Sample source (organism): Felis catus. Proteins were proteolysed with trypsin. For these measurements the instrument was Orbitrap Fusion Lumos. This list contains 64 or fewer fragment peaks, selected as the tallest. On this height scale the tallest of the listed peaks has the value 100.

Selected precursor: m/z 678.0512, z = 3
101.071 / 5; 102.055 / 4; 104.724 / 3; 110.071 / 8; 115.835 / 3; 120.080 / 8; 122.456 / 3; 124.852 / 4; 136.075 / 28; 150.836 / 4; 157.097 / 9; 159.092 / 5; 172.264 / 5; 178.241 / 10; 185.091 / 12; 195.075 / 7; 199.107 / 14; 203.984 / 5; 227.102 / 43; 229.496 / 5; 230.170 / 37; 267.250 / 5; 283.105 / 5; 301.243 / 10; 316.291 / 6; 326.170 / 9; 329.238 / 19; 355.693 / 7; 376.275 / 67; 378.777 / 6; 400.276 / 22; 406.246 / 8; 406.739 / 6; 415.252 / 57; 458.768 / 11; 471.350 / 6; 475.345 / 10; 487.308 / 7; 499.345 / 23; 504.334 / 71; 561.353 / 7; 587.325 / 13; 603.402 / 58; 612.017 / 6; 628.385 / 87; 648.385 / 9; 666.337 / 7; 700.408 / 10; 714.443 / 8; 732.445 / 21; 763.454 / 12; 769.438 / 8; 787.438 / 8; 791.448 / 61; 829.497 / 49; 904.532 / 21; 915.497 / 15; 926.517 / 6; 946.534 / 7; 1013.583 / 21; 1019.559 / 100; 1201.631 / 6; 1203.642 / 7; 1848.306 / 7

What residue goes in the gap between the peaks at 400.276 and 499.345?
The gap equals 99.069 and corresponds to valine (V), which has a residue mass of 99.068.

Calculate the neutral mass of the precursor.
In daltons, 2031.132, from (m/z − 1.00728) × 3.

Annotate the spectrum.
376.275,y1
504.334,y2
603.402,y3
732.445,y4
829.497,y5
415.252,y5^2
458.768,y6^2
1013.583,y7
329.238,b1
400.276,b2
499.345,b3
628.385,b4
791.448,b5
904.532,b6
1019.559,b7
1203.642,b9
487.308,y2-17
406.246,y5-18^2
406.739,y5-17^2
301.243,a1
471.350,a3
763.454,a5
157.097,internal-PS-28
185.091,internal-PS
199.107,internal-PE-28
227.102,internal-PE
326.170,internal-LDP
101.071,imm. Q
102.055,imm. E
136.075,imm. Y
230.170,intact tag

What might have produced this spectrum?
(+229.16)-VAVEYLDPSPEVQK(+229.16)
Assignment confidence: 99%
Other contenders: none found

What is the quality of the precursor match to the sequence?
Calculated m/z 678.0504 implies an error of +1.2 ppm.